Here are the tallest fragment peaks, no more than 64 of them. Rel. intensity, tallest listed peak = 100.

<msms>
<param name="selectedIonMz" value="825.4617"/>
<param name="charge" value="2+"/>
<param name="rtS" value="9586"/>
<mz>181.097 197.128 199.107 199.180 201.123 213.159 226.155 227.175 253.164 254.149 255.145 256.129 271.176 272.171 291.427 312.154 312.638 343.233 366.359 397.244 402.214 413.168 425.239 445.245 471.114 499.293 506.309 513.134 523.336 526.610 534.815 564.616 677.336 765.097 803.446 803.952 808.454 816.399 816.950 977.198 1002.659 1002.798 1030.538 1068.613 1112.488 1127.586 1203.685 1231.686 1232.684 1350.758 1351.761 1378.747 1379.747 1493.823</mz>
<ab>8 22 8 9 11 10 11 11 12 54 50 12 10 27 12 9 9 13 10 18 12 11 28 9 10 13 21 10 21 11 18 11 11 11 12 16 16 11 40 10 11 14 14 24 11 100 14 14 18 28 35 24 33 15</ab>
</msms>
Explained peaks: 272.171 y(2), 816.399 y(6), 1030.538 y(8), 1127.586 y(9), 254.149 b(3), 523.336 b(5), 499.293 b(9)^2, 1068.613 b(10), 534.815 b(10)^2, 1231.686 b(11), 1378.747 b(12), 255.145 y(2)-NH3, 402.214 y(3)-NH3, 1379.747 y(11)-NH3, 506.309 b(5)-NH3, 226.155 a(3), 1203.685 a(11), 1350.758 a(12), 816.950 precursor-NH3^2, 181.097 internal PT-H2O, 199.107 internal PT, 213.159 internal VL, 1232.684 b(11) 13C, 1351.761 a(12) 13C
Top hit: PGVLRPTIYAYFPR
Est. probability: 99%
Precursor error: -0.1 ppm; Intensity explained: 62%; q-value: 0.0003; Specificity: one end was not made by the enzyme; Stretches of unproven order: P1-V3, L4-R5, T7-I8, P13-R14

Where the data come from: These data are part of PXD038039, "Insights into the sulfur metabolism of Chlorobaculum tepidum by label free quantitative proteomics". Taxon: Chlorobaculum tepidum TLS. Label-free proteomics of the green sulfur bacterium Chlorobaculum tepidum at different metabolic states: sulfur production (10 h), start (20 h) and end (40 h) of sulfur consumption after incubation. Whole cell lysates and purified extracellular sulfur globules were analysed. Conditions of this sample: material: whole cell lysate; time: 40 hours post incubation. Digestion protease: trypsin. Fragmentation by HCD.